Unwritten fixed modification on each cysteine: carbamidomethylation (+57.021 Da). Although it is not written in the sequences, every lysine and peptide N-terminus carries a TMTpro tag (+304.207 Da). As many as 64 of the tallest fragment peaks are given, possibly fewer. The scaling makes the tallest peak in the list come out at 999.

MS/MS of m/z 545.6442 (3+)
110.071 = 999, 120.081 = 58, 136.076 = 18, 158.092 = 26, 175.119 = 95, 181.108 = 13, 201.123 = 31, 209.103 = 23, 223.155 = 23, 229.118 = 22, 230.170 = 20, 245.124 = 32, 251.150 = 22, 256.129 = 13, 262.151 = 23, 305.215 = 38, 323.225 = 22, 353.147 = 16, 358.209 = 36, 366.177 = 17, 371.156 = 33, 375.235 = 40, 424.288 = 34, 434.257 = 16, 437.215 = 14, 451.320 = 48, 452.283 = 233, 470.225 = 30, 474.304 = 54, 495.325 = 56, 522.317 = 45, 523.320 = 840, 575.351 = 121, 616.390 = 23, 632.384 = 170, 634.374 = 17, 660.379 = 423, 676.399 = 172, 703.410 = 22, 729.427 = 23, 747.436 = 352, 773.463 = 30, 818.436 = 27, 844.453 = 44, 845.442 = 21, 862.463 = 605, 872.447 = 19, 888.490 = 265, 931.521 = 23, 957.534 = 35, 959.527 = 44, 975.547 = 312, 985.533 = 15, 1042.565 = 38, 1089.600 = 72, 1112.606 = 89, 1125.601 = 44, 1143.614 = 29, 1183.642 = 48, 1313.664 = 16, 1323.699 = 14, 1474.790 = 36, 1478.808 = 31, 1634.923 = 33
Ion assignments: 110.071 [immonium H] | 523.320 [b2] | 862.463 [y8] | 660.379 [b3] | 747.436 [y7] | 975.547 [y9] | 888.490 [b5] | 452.283 [b1] | 676.399 [y6] | 632.384 [a3] | 575.351 [y5] | 175.119 [y1] | 1112.606 [y10] | 120.081 [immonium F] | 495.325 [a2] | 474.304 [y4] | 1183.642 [y11] | 844.453 [y8-H2O] | 959.527 [b6] | 375.235 [y3] | 305.215 [cleaved tag] | 1042.565 [b7-H2O] | 358.209 [y3-NH3] | 957.534 [y9-H2O] | 424.288 [a1] | 1634.923 [parent] | 245.124 [y2-NH3] | 201.123 [internal TV] | 773.463 [b4] | 1143.614 [b8-H2O] | 158.092 [y1-NH3] | 262.151 [y2] | 209.103 [internal AH] | 729.427 [y7-H2O] | 223.155 [internal HL-CO] | 251.150 [internal HL] | 229.118 [internal LD] | 845.442 [y8-NH3] | 366.177 [internal HLD] | 437.215 [internal AHLD] | 181.108 [internal AH-CO]
Candidates:
1. FAHLDATTVLSR - 99%
Elemental formula: C67[13C]7H120N18[15N]2O21
Mass error: -0.3 ppm
Share of listed intensity explained: 90%
Cleavages seen: 11 of 11
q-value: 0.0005
Termini: one end was not made by the enzyme

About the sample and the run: Source organism: Rattus norvegicus. Young adult (8 weeks) and aged (70 weeks) rats received ethanol or water by gavage every other day ten times, then were tested for spatial memory and behavioral flexibility. Hippocampal proteomes and phosphoproteomes were compared between ethanol- and water-treated rats within each age group using TMTpro multiplexing, with one plex per age group fractionated into many runs. Recorded for this sample: material: hippocampus; time: young adult (8 weeks old at start); tmt mix: ethanol gavage and water gavage rats; fraction: 10. Enzyme: trypsin. Acquisition instrument: Q Exactive HF.